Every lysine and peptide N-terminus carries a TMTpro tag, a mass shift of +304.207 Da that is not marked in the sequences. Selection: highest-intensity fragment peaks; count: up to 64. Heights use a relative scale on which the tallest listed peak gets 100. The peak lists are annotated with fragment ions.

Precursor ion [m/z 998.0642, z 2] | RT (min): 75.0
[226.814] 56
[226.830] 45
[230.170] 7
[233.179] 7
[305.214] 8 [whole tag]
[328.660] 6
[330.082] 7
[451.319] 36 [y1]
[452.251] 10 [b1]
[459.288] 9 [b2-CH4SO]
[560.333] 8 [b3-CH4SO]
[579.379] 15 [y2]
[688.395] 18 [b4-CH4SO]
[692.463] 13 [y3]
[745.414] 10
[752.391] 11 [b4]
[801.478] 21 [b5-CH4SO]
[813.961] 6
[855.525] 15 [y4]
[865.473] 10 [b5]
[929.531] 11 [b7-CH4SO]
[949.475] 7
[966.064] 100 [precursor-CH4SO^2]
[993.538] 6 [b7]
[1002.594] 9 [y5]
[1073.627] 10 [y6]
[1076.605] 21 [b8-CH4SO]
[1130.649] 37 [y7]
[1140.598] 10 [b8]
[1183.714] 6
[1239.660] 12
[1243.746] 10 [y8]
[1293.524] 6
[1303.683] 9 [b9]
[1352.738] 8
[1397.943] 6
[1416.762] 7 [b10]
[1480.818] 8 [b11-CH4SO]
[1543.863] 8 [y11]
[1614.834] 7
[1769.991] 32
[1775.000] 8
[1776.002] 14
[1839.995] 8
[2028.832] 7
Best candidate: M[+15.9949]ATQIGAFYLQK
Certainty: 99%
Mods: oxidation on M1 | Backbone bonds with an ion: 9 of 11 | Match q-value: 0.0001 | From protein: Alanine dehydrogenase (alaDH, Q6MKC3) | Residues: 140-151 | Taxon: Bdellovibrio bacteriovorus

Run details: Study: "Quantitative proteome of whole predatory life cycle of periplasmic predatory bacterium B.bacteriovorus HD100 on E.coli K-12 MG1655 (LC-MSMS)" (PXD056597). The material is from Bdellovibrio bacteriovorus HD100. Recorded for this sample: strain: HD100 and K-12 MG1655; material: cell pellet; genotype: wild type; medium: Ca/HEPES buffer. Proteolysis was carried out with trypsin. The instrument used was Orbitrap Fusion Lumos.